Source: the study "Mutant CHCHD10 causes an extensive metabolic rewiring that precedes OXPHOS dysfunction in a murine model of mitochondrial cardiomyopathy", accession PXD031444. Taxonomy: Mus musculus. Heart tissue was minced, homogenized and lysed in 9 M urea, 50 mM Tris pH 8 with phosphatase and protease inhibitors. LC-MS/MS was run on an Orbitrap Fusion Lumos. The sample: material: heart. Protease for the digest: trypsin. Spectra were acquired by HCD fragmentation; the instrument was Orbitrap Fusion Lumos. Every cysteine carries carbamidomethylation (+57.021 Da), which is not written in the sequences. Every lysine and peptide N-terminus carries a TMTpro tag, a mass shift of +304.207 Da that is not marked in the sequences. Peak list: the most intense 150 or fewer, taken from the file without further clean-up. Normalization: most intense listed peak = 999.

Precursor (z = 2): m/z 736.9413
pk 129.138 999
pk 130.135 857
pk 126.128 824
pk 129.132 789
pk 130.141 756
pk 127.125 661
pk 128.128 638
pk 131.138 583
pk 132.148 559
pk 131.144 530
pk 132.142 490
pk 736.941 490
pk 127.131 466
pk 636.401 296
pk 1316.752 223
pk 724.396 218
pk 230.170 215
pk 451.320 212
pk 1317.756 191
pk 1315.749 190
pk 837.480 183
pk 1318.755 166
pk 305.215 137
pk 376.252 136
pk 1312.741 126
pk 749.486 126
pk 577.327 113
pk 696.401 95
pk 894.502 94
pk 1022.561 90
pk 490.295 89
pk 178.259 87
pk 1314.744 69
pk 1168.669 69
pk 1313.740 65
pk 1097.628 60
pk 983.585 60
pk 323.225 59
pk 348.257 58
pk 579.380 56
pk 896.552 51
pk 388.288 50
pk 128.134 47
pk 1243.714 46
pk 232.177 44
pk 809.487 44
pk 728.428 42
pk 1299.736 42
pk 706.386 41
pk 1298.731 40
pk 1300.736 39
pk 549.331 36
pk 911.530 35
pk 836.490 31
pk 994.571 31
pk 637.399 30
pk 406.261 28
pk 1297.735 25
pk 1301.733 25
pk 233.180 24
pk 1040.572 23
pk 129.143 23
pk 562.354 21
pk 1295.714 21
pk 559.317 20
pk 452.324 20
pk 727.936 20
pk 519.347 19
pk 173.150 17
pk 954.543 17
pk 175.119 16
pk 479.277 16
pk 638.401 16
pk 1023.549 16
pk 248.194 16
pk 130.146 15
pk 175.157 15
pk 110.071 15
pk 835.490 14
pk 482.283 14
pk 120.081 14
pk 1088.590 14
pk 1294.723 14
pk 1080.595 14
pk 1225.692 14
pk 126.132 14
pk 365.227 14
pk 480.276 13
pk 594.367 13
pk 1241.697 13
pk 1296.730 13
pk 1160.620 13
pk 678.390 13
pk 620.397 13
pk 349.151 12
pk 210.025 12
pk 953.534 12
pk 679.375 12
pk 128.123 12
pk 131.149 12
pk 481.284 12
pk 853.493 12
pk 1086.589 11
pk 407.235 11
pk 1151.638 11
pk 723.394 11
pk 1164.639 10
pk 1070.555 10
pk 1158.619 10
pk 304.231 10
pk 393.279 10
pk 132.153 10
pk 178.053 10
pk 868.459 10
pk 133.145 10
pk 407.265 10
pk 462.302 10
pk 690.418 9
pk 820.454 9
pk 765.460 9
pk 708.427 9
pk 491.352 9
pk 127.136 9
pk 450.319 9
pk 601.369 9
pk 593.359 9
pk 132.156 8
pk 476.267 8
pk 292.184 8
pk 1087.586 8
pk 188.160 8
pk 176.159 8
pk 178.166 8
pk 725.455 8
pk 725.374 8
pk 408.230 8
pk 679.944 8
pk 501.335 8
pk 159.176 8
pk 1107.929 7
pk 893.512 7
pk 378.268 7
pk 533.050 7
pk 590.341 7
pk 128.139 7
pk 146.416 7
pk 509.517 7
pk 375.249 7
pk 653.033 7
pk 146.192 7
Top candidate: ANSFLGQK
Reliability: high
Other contenders: nothing close
Modifications: only the fixed ones
Theoretical neutral mass: 1471.8644 Da
Precursor mass error: +2.5 ppm
Explained intensity: 80%
Bond coverage: 7 of 7
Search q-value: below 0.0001
Neutral mass: 1471.868 Da
Peak assignments:
120.081	imm. F
126.128	tag reporter
126.132	tag reporter
127.125	tag reporter
127.131	tag reporter
127.136	tag reporter
128.123	tag reporter
128.128	tag reporter
128.134	tag reporter
128.139	tag reporter
129.132	tag reporter
129.138	tag reporter
129.143	tag reporter
130.135	tag reporter
130.141	tag reporter
130.146	tag reporter
131.138	tag reporter
131.144	tag reporter
131.149	tag reporter
132.142	tag reporter
132.148	tag reporter
132.153	tag reporter
133.145	tag reporter
305.215	intact tag
348.257	a1
349.151	NSF internal
375.249	y4^2
376.252	b1
451.320	y1
452.324	y1 13C
462.302	a2
490.295	b2
549.331	a3
559.317	b3-H2O
562.354	y2-NH3
577.327	b3
579.380	y2
636.401	y3
696.401	a4
706.386	b4-H2O
724.396	b4
727.936	prec-H2O^2
728.428	prec-NH3^2
736.941	prec^2
749.486	y4
809.487	a5
820.454	b5-NH3
837.480	b5
894.502	b6
896.552	y5
983.585	y6
994.571	a7
1022.561	b7
1080.595	y7-NH3
1097.628	y7
Another precursor seems to contribute: TITSQWK, 2+, precursor 736.44. Ions: b2 519.347, b3 620.397, y2 637.399, y3 765.460, b5 835.490, y5 953.534